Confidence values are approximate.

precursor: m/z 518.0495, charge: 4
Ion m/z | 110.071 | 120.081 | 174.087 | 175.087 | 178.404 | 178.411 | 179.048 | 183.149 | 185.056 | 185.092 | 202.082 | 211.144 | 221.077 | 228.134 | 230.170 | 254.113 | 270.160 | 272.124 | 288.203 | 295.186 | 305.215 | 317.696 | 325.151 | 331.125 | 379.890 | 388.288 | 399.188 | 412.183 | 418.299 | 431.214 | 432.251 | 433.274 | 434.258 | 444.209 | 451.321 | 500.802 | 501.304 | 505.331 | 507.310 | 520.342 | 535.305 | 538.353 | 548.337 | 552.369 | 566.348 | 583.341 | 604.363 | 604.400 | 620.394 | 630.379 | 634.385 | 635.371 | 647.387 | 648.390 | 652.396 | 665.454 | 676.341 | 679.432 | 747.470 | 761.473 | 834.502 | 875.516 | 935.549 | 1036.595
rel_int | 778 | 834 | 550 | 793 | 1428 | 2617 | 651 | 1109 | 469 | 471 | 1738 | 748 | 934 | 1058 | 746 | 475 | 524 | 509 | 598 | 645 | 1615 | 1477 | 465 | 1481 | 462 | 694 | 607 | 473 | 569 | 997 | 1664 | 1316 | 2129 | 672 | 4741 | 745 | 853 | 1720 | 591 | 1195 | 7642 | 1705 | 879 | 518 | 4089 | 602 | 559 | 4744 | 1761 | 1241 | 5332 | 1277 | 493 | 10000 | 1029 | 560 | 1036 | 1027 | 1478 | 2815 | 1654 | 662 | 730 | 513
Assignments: none made
Peptide call: unassigned

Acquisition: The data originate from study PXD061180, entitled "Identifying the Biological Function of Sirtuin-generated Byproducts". The sample is from Homo sapiens. Sample details: strain: HCT116; material: cell lysate; extract: soluble fraction after 48-58 °C heat gradient; multiplexed treatments: water control, O-acetyl-ADP-ribose, ADP-ribose, nicotinamide, NAD, AMP (1 mM each). The protease here was trypsin. Tandem mass spectra were obtained on Orbitrap Fusion Lumos by means of HCD fragmentation.